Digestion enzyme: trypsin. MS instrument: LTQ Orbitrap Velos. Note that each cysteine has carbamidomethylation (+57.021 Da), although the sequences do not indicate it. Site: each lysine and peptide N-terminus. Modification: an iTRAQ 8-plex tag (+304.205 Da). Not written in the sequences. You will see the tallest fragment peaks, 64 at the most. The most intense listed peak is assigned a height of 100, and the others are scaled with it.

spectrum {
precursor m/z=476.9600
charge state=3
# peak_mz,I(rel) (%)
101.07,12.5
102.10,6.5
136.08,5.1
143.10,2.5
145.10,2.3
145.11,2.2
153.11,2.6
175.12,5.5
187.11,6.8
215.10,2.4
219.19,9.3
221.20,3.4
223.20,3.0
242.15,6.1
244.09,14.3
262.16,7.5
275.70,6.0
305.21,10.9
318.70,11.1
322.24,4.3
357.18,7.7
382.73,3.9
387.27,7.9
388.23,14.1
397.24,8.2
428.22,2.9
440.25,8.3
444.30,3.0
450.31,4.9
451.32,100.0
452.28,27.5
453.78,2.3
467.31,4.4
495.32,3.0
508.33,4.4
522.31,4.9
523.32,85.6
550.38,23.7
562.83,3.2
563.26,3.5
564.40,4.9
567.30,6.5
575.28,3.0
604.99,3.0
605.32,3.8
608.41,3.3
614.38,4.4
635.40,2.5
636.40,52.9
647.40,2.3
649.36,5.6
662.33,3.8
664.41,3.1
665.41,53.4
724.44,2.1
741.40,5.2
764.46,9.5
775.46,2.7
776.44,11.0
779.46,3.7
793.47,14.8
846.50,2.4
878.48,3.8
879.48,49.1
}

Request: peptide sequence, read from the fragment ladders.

Converting the precursor at m/z 476.9600 (3+) to neutral mass gives 1427.858 Da.

With water plus a proton (19.018) as the starting point, the y ladder from the C-terminus reads:
y1 451.32: +432.30 = K(+304.21)
y2 550.38: +99.06 = V
y3 665.41: +115.03 = D
y4 793.47: +128.06 = Q
Subtract the last y ion from the whole peptide (MH+): 635.40 = a stretch of undetermined residues

b ladder (N-terminus first), start = proton (1.007):
b1 452.28: +451.27 = F with the terminal +304.21
b2 523.32: +71.04 = A
b3 636.40: +113.08 = L/I
b4 764.46: +128.06 = Q
b5 879.48: +115.02 = D
From the last b ion to the whole peptide (MH+ - H2O): 531.37 = a gap, perhaps K(+304.21) + V

Peptide match FALQDVK; calc. mass 1427.860 Da. Caveat: nothing in these steps tells L from I.

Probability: 99%
Peak identities: Imm-Q = 101.07 | DV-CO internal = 187.11 | DV internal = 215.10 | LQ internal = 242.15 | QD internal = 244.09 | y(2) 2+ = 275.70 | cleaved tag = 305.21 | LQD internal = 357.18 | y(4)-H2O 2+ = 388.23 | y(4) 2+ = 397.24 | y(1) = 451.32 | b(1) = 452.28 | y(5) 2+ = 453.78 | a(2) = 495.32 | b(2) = 523.32 | y(2) = 550.38 | a(3) = 608.41 | b(3) = 636.40 | y(3)-H2O = 647.40 | y(3) = 665.41 | b(4) = 764.46 | y(4)-H2O = 775.46 | y(4)-NH3 = 776.44 | y(4) = 793.47 | b(5) = 879.48